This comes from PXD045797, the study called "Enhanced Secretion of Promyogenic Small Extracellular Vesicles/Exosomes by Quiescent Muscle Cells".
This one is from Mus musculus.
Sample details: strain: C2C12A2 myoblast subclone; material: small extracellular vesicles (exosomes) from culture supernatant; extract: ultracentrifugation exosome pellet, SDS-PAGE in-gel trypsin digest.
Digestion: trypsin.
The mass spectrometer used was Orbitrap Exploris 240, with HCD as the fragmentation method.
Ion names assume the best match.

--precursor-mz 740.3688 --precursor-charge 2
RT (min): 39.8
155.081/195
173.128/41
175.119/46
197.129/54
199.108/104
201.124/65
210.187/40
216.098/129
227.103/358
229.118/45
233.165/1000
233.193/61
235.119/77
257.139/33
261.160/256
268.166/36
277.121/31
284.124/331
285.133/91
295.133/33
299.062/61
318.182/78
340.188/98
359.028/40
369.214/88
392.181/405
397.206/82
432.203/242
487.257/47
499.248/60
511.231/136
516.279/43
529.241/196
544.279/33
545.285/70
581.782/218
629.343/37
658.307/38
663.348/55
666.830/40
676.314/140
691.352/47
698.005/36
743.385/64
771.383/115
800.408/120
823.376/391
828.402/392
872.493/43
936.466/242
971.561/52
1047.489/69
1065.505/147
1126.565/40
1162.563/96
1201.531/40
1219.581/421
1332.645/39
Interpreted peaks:
- a2, 233.165
- y10, 1219.581
- y3, 392.181
- y6, 823.376
- int PE, 227.103
- int GPE, 284.124
- b2, 261.160
- int FFH, 432.203
- y7, 936.466
- y9^2, 581.782
- y4, 529.241
- int GP, 155.081
- y8, 1065.505
- y5, 676.314
- y4-18, 511.231
- int PEIFFH, 771.383
- int PE-28, 199.108
- int PEI, 340.188
- y9, 1162.563
- int FH, 285.133
- int LGPE, 397.206
- b3, 318.182
- int HP, 235.119
- int IFFH, 545.285
- y8-18, 1047.489
- int PEIF, 487.257
- a5, 516.279
- y11^2, 666.830
- y11, 1332.645
- y5-18, 658.307
- int LGP, 268.166
- b5, 544.279
- int FH-28, 257.139
- y2, 295.133
- y2-18, 277.121
Likeliest peptide: FLGPEIFFHPEF
Match confidence: secure
PTMs: none
Monoisotopic mass: 1478.7234 Da
Error: -0.3 ppm
Bonds covered: 10 of 11
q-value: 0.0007
Observed mass: 1478.723 Da
Specificity: one end was not made by the enzyme
Residues the ladder does not order: E11-F12